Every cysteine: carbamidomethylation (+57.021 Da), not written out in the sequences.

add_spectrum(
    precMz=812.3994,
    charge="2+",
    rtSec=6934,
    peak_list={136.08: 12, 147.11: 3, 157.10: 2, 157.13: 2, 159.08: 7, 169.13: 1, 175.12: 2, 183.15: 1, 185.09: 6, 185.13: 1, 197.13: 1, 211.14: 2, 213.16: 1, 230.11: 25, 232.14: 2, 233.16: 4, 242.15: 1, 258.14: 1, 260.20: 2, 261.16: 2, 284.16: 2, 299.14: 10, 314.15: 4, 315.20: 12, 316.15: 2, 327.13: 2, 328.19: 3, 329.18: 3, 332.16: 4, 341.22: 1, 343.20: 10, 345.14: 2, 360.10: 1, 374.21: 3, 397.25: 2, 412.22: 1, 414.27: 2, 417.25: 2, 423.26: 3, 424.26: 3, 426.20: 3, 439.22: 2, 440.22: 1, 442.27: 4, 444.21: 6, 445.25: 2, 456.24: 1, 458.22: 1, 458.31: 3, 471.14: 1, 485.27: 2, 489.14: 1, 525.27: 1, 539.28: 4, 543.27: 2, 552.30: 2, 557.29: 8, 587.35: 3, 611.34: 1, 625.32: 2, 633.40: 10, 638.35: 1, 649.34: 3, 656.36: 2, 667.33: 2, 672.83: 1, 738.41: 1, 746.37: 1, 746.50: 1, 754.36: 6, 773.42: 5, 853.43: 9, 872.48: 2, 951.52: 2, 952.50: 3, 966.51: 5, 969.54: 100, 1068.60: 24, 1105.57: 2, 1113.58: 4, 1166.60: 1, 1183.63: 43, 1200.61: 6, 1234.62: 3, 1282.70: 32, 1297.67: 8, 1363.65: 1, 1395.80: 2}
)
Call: YYPSFIVSDLYEK, probability 99%
Formula: C79H110N14O23 | Monoisotopic mass: 1622.7868 Da | Intensity explained: 17% | Bond coverage: 10 of 12 | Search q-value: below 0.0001 | From protein: Sorting nexin-25 (SNX25, Q9H3E2) | Residues: 387-399 | Neutral mass: 1622.784 Da | Order not fixed by the main ion series: Y11-E12
Ions assigned:
147.11  y1
439.22  y3
552.30  y4
667.33  y5
754.36  y6
853.43  y7
966.51  y8
1113.58  y9
557.29  y9^2
1200.61  y10
1297.67  y11
649.34  y11^2
327.13  b2
258.14  y2-18
299.14  a2
136.08  imm(Y)
Probable second peptide in the scan: TGAIVDVPVGEELLGR/2 at m/z 812.95, with b2 159.08, y1 175.12, b3 230.11, y2 232.14, b4 343.20, b5 442.27, y4 458.31, y5 587.35, b7 656.36, y7 773.42, y8 872.48, y9 969.54, y10 1068.60, y11 1183.63, y12 1282.70

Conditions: Species sampled: Homo sapiens. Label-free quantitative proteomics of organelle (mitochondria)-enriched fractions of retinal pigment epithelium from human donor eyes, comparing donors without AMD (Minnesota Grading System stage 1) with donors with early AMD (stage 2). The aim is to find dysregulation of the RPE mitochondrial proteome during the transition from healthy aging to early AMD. Experimental condition: material: retinal pigment epithelium, organelle-enriched fraction; clinical group: early AMD (Minnesota Grading System stage 2). For digestion, trypsin was used. Instrument for these spectra: Orbitrap Fusion Lumos.